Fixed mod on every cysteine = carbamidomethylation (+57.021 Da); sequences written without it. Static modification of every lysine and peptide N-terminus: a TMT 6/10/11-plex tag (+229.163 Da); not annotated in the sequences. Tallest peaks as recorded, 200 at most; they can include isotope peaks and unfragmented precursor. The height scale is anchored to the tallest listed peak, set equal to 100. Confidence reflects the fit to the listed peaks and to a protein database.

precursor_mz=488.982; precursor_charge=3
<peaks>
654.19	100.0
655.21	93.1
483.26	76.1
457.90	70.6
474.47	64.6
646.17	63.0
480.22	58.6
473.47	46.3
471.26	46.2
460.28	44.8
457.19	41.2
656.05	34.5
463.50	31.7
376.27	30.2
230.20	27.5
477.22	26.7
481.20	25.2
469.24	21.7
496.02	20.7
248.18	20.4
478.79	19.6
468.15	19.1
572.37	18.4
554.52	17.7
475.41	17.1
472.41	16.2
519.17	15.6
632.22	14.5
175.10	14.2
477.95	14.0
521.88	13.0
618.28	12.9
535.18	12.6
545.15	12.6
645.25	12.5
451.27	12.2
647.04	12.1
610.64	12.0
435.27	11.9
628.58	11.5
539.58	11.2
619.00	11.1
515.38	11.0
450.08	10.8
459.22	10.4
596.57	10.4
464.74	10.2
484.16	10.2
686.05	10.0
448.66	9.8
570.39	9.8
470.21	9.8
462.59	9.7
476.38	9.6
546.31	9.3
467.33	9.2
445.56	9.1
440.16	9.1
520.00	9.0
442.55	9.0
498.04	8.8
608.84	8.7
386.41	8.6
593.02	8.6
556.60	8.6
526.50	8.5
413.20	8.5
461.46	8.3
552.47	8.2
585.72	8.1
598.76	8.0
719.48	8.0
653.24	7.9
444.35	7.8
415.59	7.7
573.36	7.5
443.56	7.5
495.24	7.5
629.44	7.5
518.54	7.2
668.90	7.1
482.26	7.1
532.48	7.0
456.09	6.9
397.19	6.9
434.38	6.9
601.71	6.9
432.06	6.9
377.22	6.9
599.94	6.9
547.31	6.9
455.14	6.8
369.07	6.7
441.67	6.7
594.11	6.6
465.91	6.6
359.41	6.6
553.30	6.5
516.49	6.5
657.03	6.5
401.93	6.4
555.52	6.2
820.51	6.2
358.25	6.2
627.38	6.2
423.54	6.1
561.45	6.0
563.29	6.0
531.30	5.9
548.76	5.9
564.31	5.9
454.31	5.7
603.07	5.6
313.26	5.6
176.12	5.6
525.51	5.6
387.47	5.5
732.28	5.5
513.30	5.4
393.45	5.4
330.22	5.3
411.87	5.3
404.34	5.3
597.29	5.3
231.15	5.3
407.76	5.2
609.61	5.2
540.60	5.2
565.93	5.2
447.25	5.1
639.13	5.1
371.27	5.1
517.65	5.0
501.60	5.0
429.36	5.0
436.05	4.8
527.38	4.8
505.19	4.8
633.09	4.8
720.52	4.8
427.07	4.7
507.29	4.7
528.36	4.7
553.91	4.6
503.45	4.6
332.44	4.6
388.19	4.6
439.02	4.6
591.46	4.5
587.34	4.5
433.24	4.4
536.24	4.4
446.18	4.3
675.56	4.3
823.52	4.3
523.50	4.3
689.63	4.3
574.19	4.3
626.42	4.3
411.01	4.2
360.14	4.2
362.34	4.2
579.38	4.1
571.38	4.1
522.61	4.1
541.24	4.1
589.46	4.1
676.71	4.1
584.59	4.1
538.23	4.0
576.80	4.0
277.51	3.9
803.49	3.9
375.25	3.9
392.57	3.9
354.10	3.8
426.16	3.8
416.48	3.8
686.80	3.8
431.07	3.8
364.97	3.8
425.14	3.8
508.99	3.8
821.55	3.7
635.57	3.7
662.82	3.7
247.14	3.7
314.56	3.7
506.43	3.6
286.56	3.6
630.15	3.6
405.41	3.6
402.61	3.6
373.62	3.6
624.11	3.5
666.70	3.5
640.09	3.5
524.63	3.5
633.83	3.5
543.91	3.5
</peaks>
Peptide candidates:
1. QLTFTLKR - 0.90
Modifications: only the fixed ones
Matched intensity: 14%
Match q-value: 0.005
Precursor neutral mass: 1463.924 Da
Peaks accounted for:
y1	175.10
b1	358.25
b6²⁺	467.33
b2	471.26
b2 13C	472.41
precursor-H2O³⁺	483.26
y6²⁺	498.04
y7²⁺	554.52
b3	572.37
b3 13C	573.36
b7²⁺	646.17
b4	719.48
b4 13C	720.52
b5	820.51
b5 13C	821.55

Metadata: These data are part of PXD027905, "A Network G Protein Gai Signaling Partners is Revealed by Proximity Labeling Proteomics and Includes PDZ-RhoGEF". The origin of the sample is Homo sapiens. Enzyme: trypsin. Run on Orbitrap Fusion, fragmented with CID. Expect fragment mass errors of up to 0.5 m/z.